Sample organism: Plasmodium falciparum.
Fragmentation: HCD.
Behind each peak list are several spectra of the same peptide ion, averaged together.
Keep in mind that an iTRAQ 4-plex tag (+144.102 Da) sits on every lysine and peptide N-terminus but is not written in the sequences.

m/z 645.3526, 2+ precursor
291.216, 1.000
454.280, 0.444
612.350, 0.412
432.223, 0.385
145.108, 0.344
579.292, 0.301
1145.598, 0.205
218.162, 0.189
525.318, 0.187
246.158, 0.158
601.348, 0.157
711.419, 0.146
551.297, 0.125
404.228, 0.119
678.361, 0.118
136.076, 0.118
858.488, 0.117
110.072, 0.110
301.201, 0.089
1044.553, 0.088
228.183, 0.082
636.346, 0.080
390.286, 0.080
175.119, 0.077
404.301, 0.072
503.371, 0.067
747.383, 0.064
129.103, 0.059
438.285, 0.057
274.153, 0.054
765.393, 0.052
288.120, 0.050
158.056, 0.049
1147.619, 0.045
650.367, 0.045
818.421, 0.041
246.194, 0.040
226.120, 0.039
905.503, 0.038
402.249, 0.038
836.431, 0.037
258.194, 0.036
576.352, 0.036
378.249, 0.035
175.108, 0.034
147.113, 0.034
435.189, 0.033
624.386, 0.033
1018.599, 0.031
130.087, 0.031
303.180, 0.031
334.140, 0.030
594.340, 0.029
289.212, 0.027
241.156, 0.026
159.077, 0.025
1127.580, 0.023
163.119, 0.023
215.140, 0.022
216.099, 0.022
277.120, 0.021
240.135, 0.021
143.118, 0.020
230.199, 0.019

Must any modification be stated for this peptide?
No, none to report.

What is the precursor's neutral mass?
With 1.00728 as the proton mass, (m/z − 1.00728) × 2 = 1288.691 Da.

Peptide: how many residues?
9 residues in total.

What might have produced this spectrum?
{"TGEFVSAYK": "confident"}

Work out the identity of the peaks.
immonium Y = 136.076, cleaved tag = 145.108, internal SA = 159.077, a1 = 218.162, b1 = 246.158, internal EF = 277.120, y1 = 291.216, b2 = 303.180, internal GEF = 334.140, a3 = 404.228, b3 = 432.223, y2 = 454.280, y3 = 525.318, a4 = 551.297, b4 = 579.292, y4-H2O = 594.340, y4 = 612.350, p-H2O++ = 636.346, a5 = 650.367, b5 = 678.361, y5 = 711.419, b6-H2O = 747.383, b6 = 765.393, b7-H2O = 818.421, b7 = 836.431, y6 = 858.488, y8 = 1044.553

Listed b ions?
b1, b2, b3, b4, b5, b6 and b7.

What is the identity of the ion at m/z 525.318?
That peak, m/z 525.318, is y3: the last 3 residues (AYK), charge 1+.

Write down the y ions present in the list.
y1, y2, y3, y4, y5, y6 and y8.